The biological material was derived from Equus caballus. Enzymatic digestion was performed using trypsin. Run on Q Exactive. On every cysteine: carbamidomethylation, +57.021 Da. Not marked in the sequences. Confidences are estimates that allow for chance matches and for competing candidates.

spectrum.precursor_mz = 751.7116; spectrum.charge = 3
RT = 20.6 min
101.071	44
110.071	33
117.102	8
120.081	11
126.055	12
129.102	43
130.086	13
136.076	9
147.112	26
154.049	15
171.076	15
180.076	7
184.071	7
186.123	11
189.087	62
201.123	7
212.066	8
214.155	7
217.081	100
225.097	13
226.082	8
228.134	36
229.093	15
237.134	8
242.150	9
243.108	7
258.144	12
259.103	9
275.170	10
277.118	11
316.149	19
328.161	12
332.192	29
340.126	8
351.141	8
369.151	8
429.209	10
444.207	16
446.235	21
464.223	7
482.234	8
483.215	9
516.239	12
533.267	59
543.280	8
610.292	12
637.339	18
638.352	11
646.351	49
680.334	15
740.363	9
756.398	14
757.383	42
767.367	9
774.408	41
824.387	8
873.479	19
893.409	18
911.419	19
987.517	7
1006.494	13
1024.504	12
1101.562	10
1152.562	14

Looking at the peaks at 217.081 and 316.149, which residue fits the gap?
A gap of 99.068 fits valine (V), residue mass 99.068.

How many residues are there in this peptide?
It has 21 residues.

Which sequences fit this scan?
SEVQVHSGSLQNNVQLSNGQK (prob. 99%)

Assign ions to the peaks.
  217.081 b2+
  189.087 a2+
  533.267 y5+
  646.351 y6+
  101.071 imm. Q
  129.102 y1-H2O+
  757.383 y7-NH3+
  774.408 y7+
  228.134 internal-VQ
  110.071 imm. H
  332.192 y3+
  147.112 y1+
  446.235 y4+
  873.479 y8+
  911.419 b9+
  316.149 b3+
  893.409 b9-H2O+
  444.207 b4+
  680.334 b6+
  229.093 internal-NN
  1152.562 b11+
  756.398 y7-H2O+
  130.086 y1-NH3+
  1006.494 b10-H2O+
  225.097 internal-HS
  1024.504 b10+
  258.144 y2-NH3+
  516.239 y5-NH3+
  328.161 internal-NNV
  1101.562 y10+
  275.170 y2+
  429.209 y4-NH3+
  242.150 internal-LQ
  767.367 b7+
  259.103 internal-SNG
  740.363 b14++
  237.134 internal-VH
  543.280 b5+
  369.151 internal-HSGS
  824.387 b8+
  243.108 internal-QN
  214.155 internal-LQ-CO
  201.123 internal-SL
  987.517 y9+

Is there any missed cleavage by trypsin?
There are none.

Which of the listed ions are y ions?
y1, y2, y3, y4, y5, y6, y7, y8, y9 and y10.

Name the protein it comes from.
Apolipoprotein B (APOB, A0A3Q2HRX3), residues 3627 to 3647.

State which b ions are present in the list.
b2, b3, b4, b5, b6, b7, b8, b9, b10, b11 and b14.